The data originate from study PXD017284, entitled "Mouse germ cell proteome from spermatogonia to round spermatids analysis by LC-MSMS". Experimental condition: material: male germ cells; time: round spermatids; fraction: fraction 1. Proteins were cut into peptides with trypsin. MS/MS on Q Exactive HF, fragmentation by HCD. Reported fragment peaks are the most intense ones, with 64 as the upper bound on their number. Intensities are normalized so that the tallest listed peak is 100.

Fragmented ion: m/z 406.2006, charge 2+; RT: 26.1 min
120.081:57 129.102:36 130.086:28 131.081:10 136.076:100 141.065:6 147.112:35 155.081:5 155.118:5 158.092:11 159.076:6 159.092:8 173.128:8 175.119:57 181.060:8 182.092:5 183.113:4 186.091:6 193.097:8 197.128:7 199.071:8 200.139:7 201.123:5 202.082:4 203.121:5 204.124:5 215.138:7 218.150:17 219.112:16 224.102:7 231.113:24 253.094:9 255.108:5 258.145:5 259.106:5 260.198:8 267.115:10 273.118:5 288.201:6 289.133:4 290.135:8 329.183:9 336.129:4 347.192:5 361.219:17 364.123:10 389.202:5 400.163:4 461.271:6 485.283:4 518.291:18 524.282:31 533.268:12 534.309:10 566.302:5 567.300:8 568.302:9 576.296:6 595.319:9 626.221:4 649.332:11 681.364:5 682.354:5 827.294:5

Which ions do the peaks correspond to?
- imm(Y), 136.076
- y1-17, 158.092
- y1, 175.119
- b2-18, 199.071
- y3, 361.219
- y4, 524.282
- y5, 595.319
- y6, 682.354

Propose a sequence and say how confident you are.
[Acetyl]-SSAYSVR (very strong)

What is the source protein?
Transmembrane protein 18 (Tmem18, Q3TUD9), residues 2 to 8.

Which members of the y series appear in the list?
y1, y3, y4, y5 and y6.